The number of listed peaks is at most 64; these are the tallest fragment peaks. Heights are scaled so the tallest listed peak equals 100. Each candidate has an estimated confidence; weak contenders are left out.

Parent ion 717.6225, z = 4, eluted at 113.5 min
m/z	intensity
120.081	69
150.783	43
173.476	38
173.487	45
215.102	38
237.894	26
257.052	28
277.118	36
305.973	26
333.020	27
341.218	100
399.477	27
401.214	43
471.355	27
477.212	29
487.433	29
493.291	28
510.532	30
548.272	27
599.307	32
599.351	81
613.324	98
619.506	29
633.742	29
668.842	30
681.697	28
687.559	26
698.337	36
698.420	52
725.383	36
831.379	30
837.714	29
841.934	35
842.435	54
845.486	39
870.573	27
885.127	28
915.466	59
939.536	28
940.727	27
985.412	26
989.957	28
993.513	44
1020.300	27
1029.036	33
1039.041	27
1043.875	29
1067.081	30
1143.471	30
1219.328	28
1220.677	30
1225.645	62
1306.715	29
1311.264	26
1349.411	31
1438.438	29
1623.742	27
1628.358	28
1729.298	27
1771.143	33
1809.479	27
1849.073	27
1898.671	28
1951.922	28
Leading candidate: VDPVTGEIAGVFESIQPSDTDLGAKPPK
Certainty: high, 90%
Molecular formula: C127H203N31O44; Intensity explained: 32%; Bond coverage: 8 of 27; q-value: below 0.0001; Residues the ladder does not order: V1-D2, P3-E7, G10-V11, E13-Q16, P17-K25, P26-K28
Peak labels:
  120.081 immonium F
  215.102 b2
  341.218 y3
  613.324 y12^2
  668.842 y13-NH3^2
  698.337 b7
  725.383 y14-NH3^2
  841.934 y16^2
  842.435 y16^2+i
  885.127 y26^3
  915.466 y17^2
  993.513 y19^2
  1029.036 y20^2
  1225.645 y12

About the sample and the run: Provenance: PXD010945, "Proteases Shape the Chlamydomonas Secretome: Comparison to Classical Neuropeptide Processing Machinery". The sample was sourced from Chlamydomonas reinhardtii. Experimental condition: material: soluble secretome of mating gametes; extract: SDS-PAGE gel slice, tryptic digest. Protease for the digest: trypsin. Data were collected on Orbitrap Fusion.